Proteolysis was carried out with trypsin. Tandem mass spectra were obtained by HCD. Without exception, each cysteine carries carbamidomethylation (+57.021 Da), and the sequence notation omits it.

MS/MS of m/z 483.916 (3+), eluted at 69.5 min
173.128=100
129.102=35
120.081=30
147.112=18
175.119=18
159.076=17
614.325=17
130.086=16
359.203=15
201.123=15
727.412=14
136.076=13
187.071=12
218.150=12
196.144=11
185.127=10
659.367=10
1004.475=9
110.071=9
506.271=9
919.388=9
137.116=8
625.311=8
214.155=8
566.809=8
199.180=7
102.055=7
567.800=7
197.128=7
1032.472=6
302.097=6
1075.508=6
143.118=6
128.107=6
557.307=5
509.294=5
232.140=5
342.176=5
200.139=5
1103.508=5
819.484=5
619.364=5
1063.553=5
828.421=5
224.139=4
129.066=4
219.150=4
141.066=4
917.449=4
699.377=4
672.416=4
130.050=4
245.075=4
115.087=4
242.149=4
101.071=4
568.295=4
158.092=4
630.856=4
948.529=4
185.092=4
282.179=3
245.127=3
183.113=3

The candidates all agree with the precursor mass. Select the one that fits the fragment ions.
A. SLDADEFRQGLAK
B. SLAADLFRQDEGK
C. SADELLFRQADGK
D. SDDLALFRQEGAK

A.

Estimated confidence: 0.99
What each peak is:
m/z 147.11: y1+ +K
m/z 218.15: y2+ +A
m/z 672.42: y6+
m/z 819.48: y7+ +F
m/z 948.53: y8+ +E
m/z 1063.55: y9+ +D
m/z 567.80: y10++ +A
m/z 625.31: y11++ +D
m/z 201.12: b2+ +SL
m/z 129.10: y1-H2O+
m/z 130.09: y1-NH3+
m/z 200.14: y2-H2O+
m/z 183.11: b2-H2O+
m/z 173.13: a2+
m/z 242.15: internal-GLA
m/z 302.10: internal-DAD
m/z 101.07: Q immonium
m/z 102.06: E immonium
m/z 120.08: F immonium